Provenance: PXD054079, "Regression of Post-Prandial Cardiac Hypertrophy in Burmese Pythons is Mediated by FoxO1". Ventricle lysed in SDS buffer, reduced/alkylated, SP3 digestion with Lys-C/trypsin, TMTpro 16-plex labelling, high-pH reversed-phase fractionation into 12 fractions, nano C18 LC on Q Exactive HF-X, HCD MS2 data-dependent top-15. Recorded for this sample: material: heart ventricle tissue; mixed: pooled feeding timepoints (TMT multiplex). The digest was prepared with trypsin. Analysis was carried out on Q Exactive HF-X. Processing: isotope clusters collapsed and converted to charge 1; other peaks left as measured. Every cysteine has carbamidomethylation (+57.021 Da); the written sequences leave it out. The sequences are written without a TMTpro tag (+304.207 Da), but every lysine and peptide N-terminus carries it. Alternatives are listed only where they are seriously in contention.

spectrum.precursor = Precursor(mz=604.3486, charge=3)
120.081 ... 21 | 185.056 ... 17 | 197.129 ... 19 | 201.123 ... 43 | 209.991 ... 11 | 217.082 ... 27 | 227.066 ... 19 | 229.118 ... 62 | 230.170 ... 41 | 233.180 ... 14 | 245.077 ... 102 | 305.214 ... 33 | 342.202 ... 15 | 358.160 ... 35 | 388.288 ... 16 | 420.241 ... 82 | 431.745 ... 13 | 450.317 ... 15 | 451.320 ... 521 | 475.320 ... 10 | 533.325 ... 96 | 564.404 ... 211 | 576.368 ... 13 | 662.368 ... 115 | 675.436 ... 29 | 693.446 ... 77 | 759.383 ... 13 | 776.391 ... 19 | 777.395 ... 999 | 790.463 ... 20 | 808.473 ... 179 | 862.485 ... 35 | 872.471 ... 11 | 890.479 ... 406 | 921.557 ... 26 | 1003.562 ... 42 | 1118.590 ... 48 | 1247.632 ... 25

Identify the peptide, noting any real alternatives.
DIEDIIDELK
Reliability: secure, 99%
Could also be: nothing close

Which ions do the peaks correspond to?
- b(4), 777.395
- y(1), 451.320
- b(5), 890.479
- y(2), 564.404
- y(4), 808.473
- b(3), 662.368
- int(ED), 245.077
- b(2), 533.325
- b(1), 420.241
- y(3), 693.446
- int(DI), 229.118
- b(7), 1118.590
- int(DI-CO), 201.123
- b(6), 1003.562
- a(5), 862.485
- int(IED), 358.160
- tag ion, 305.214
- y(3)-H2O, 675.436
- int(ED-CO), 217.082
- y(5), 921.557
- b(8), 1247.632
- y(4)-H2O, 790.463
- int(ED-H2O), 227.066
- int(DII), 342.202
- b(4)-H2O, 759.383
- b(5)-H2O, 872.471

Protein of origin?
NADH dehydrogenase [ubiquinone] flavoprotein 2, mitochondrial (LOC103054467, A0A9F2RDD1), residues 62 to 71.

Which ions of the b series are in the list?
b1, b2, b3, b4, b5, b6, b7 and b8.

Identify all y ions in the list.
y1, y2, y3, y4 and y5.

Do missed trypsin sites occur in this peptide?
None.